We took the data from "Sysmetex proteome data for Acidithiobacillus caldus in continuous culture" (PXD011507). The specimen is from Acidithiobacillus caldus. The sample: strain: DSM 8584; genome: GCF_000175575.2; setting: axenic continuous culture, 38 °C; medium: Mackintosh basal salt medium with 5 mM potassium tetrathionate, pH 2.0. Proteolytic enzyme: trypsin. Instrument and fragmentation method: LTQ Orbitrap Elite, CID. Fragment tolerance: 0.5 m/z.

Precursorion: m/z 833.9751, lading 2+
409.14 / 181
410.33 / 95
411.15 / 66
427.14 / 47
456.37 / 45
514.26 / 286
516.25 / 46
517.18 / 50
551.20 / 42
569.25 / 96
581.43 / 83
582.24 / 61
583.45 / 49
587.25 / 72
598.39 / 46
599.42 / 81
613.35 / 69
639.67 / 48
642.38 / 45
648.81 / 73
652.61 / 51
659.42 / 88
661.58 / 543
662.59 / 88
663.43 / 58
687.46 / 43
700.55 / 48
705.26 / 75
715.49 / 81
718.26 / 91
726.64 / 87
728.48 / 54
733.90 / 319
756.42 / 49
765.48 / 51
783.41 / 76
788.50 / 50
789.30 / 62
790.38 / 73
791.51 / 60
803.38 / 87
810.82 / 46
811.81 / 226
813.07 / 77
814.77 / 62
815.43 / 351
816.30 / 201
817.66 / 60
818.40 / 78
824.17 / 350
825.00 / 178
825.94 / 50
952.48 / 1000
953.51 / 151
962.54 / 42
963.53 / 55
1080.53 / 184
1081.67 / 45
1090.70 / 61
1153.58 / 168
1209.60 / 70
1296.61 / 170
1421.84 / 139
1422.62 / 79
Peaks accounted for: y4 514.26; y5 613.35; y8 952.48; y9 1080.53; y10 1209.60; y11 1296.61; y11++ 648.81; y13++ 733.90; y14++ 783.41; b6 587.25; b7 715.49; b11 1153.58; b6-H2O 569.25; y8 iso1 953.51; y9 iso1 1081.67
ID: TVGISEKPELVPLER
Confidence: very high
Alternative assignments: none
Modified residues: none; Formula: C74H127N19O24; Error: +3.3 ppm; From protein: Formate dehydrogenase (BAE27_13705, A0A1E7YJQ5); Observed mass: 1665.936 Da; Order not fixed by the main ion series: G3-I4, P8-L10, P12-R15